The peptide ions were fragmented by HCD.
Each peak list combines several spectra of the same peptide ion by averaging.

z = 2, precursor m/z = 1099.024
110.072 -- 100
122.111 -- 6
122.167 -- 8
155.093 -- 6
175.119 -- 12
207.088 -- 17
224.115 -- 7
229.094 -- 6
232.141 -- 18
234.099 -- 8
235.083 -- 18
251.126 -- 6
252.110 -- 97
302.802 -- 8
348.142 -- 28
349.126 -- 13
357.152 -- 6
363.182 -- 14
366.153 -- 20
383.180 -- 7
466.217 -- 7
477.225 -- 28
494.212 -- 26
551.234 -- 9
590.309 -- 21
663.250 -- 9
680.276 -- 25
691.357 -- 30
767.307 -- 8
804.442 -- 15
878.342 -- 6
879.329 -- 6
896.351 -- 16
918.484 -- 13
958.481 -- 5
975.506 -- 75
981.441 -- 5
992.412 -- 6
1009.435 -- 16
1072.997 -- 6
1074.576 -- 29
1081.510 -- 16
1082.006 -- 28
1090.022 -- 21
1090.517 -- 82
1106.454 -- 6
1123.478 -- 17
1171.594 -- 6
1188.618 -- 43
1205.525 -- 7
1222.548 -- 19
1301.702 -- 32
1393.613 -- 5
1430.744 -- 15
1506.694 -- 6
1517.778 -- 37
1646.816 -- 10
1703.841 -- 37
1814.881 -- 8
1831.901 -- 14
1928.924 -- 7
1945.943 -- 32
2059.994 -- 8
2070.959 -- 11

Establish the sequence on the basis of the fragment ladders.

Charge 2+ and m/z 1099.024 put the neutral mass of the precursor at 2196.033 Da.

y series, reading in from the C-terminus, initial value water plus a proton (19.018):
y1 175.119: +156.101 = R
y2 232.141: +57.022 = G
y3 363.182: +131.041 = M
y4 477.225: +114.043 = N
y5 590.309: +113.084 = L/I
y6 691.357: +101.048 = T
y7 804.442: +113.085 = L/I
y8 918.484: +114.042 = N
y9 975.506: +57.022 = G
y10 1074.576: +99.070 = V
y11 1188.618: +114.042 = N
y12 1301.702: +113.084 = L/I
y13 1430.744: +129.042 = E
y14 1517.778: +87.034 = S
y15 1646.816: +129.038 = E
y16 1703.841: +57.025 = G
y17 1831.901: +128.060 = Q
y18 1945.943: +114.042 = N
y19 2059.994: +114.051 = N
From the last y ion to the whole peptide (MH+): 137.05 = H

Stepping through the b ions from the N-terminus, beginning from a proton (1.007):
b2 252.110: +251.103 = maybe H + N; order not shown
b3 366.153: +114.043 = N
b4 494.212: +128.059 = Q
b5 551.234: +57.022 = G
b6 680.276: +129.042 = E
b7 767.307: +87.031 = S
b8 896.351: +129.044 = E
b9 1009.435: +113.084 = L/I
b10 1123.478: +114.043 = N
b11 1222.548: +99.070 = V
b13 1393.613: +171.065 = maybe G + N; order not shown
b14 1506.694: +113.081 = L/I

Spectrum assigned to HNNQGESELNVGNLTLNMGR (calc. 2196.034 Da). The ladders do not distinguish L from I.

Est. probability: 0.99
Marked peaks: 175.119 y1 | 232.141 y2 | 363.182 y3 | 477.225 y4 | 590.309 y5 | 691.357 y6 | 804.442 y7 | 918.484 y8 | 975.506 y9 | 1074.576 y10 | 1188.618 y11 | 1301.702 y12 | 1430.744 y13 | 1517.778 y14 | 1646.816 y15 | 1703.841 y16 | 1831.901 y17 | 1945.943 y18 | 2059.994 y19 | 252.110 b2 | 366.153 b3 | 494.212 b4 | 551.234 b5 | 680.276 b6 | 767.307 b7 | 896.351 b8 | 1009.435 b9 | 1123.478 b10 | 1222.548 b11 | 1393.613 b13 | 1506.694 b14 | 958.481 y9-NH3 | 1171.594 y11-NH3 | 1814.881 y17-NH3 | 1928.924 y18-NH3 | 234.099 b2-H2O | 235.083 b2-NH3 | 348.142 b3-H2O | 349.126 b3-NH3 | 663.250 b6-NH3 | 878.342 b8-H2O | 879.329 b8-NH3 | 992.412 b9-NH3 | 1106.454 b10-NH3 | 1205.525 b11-NH3 | 224.115 a2 | 466.217 a4 | 981.441 a9 | 1090.022 precursor-H2O(2+) | 1090.517 precursor-NH3(2+) | 229.094 internal NN | 357.152 internal NNQ | 110.072 immonium H